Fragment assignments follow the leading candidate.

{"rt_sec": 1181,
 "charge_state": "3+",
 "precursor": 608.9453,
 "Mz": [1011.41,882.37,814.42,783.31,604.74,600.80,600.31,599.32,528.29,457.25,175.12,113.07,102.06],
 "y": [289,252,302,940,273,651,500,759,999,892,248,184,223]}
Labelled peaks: 102.06: immonium E | 175.12: y(1) | 457.25: y(4) | 528.29: y(5) | 599.32: y(6) | 604.74: b(14)-H2O(2+) | 783.31: b(10) | 814.42: y(8) | 882.37: b(11) | 1011.41: b(12)
Proposed peptide: HAGGGSSGGDVENTAAPQGR, 0.90
Mods: none
Elemental formula: C71H113N27O30
Calculated mass: 1823.8147 Da
Error: -0.3 ppm
Bond coverage: 7 of 19
From protein: Amine-terminal region of chorein, A TM vesicle-mediated sorter (BN1205_023690, B9Q4U1)
Protein positions: 8013-8032

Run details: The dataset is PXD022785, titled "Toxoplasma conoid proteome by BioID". Species of origin: Toxoplasma gondii RH. Sample details: strain: RH Δku80 TATi; material: tachyzoites; treatment: biotin; dose: 150 µM; time: 24 h; medium: ED1 medium in human foreskin fibroblasts; extract: streptavidin pulldown. Digestion was done with trypsin. Recorded on Q Exactive.